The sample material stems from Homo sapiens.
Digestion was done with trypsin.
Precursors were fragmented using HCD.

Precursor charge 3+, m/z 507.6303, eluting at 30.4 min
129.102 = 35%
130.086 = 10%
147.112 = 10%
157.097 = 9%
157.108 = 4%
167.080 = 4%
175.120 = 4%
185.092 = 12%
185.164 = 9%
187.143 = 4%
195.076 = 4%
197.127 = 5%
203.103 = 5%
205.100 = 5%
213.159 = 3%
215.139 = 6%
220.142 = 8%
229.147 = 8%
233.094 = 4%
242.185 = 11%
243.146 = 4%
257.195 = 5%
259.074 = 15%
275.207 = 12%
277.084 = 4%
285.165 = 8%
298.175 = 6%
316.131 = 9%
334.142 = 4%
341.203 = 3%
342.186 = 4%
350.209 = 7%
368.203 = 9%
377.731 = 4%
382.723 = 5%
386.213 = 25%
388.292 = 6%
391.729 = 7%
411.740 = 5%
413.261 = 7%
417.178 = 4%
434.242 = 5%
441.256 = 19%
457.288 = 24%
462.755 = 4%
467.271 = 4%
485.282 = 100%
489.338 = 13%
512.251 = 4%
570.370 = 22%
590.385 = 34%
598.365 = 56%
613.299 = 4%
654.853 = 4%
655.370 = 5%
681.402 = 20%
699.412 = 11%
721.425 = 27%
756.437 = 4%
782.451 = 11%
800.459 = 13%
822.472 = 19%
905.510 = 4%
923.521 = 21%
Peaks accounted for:
mz,ion
147.112,y1 +K
275.207,y2 +K
388.292,y3 +L
489.338,y4 +T
590.385,y5 +T
721.425,y6 +M
822.472,y7 +T
411.740,y7²⁺
923.521,y8 +T
285.165,b2 +RQ
386.213,b3 +T
485.282,b4 +V
243.146,b4²⁺
598.365,b5 +I
699.412,b6 +T
350.209,b6²⁺
800.459,b7 +T
129.102,y1-H2O
130.086,y1-NH3
257.195,y2-H2O
905.510,y8-H2O
368.203,b3-H2O
467.271,b4-H2O
681.402,b6-H2O
341.203,b6-H2O²⁺
782.451,b7-H2O
391.729,b7-H2O²⁺
457.288,a4
570.370,a5
185.092,int(TT-H2O)
185.164,int(VI-CO)
187.143,int(IT-CO)
197.127,int(IT-H2O)
203.103,int(TT)
205.100,int(TM-CO)
213.159,int(VI)
215.139,int(IT)
233.094,int(TM)
242.185,int(LK)
316.131,int(TTM-H2O)
334.142,int(TTM)
Call: RQTVITTMTTLKK - very high, 99%
Formula: C65H121N19O20S
Theoretical neutral mass: 1519.8756 Da
Explained intensity: 81%
Protein: BBSome complex member BBS1 (BBS1, Q8NFJ9)
Organism: Homo sapiens
Neutral mass: 1519.869 Da
Residues whose order the peaks leave open: R1-Q2